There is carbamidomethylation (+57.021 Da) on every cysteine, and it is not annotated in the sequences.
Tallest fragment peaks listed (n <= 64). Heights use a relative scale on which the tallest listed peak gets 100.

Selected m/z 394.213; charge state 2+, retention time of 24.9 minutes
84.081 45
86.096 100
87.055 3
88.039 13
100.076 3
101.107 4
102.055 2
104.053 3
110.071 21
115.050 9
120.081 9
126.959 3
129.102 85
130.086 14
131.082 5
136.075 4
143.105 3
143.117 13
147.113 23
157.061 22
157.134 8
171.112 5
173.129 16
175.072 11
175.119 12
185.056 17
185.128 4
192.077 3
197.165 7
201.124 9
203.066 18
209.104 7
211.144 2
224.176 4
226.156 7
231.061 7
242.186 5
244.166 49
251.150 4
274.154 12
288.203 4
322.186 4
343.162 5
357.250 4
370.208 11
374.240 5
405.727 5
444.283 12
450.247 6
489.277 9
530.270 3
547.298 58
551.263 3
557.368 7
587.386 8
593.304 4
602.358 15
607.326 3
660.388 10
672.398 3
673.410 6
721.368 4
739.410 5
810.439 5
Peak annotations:
mz,ion
86.096,immonium L/I
129.102,y1-H2O
244.166,y2
84.081,immonium K-NH3
147.113,y1
203.066,a2
130.086,y1-NH3
88.039,a1
444.283,y4
231.061,b2
226.156,y2-H2O
557.368,y5
357.250,y3
101.107,immonium K
672.398,y6
Proposed sequence: DDLSLPK, confident
Modified residues: none
Chemical formula: C34H58N8O13
Bonds covered: 6 of 6
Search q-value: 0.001
Residues the ladder does not order: none

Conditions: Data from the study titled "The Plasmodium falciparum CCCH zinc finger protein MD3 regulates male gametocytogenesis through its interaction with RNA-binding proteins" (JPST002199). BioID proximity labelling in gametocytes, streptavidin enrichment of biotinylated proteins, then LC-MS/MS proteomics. Experimental condition: organism: Plasmodium falciparum. The proteins underwent trypsin digestion. Fragmentation = HCD.